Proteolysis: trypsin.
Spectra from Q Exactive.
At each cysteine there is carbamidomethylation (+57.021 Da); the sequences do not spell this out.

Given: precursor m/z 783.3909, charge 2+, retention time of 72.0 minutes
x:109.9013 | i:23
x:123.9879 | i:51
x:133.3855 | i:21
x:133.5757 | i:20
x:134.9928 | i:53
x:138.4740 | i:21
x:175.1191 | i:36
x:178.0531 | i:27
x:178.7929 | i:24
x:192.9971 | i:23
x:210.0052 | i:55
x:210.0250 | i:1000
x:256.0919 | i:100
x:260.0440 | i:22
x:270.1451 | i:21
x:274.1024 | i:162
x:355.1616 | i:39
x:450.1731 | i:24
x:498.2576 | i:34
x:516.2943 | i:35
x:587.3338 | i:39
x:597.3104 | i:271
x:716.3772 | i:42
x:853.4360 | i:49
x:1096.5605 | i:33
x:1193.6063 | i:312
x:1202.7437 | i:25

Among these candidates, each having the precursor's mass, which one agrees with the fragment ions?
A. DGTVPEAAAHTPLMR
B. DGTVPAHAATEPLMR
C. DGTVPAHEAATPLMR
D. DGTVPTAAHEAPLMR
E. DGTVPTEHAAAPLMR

D, that is, DGTVPTAAHEAPLMR. Totals of matched b and y ions: 6 for A, 6 for B, 6 for C, 10 for D and 8 for E.

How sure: firm
Peak assignments:
| m/z | ion |
|---|---|
| 175.1191 | y1 |
| 256.0919 | b3-H2O |
| 270.1451 | int(PTA) |
| 274.1024 | b3 |
| 355.1616 | b4-H2O |
| 498.2576 | y9++ |
| 516.2943 | y4 |
| 587.3338 | y5 |
| 597.3104 | y11++ |
| 716.3772 | y6 |
| 853.4360 | y7 |
| 1096.5605 | y10 |
| 1193.6063 | y11 |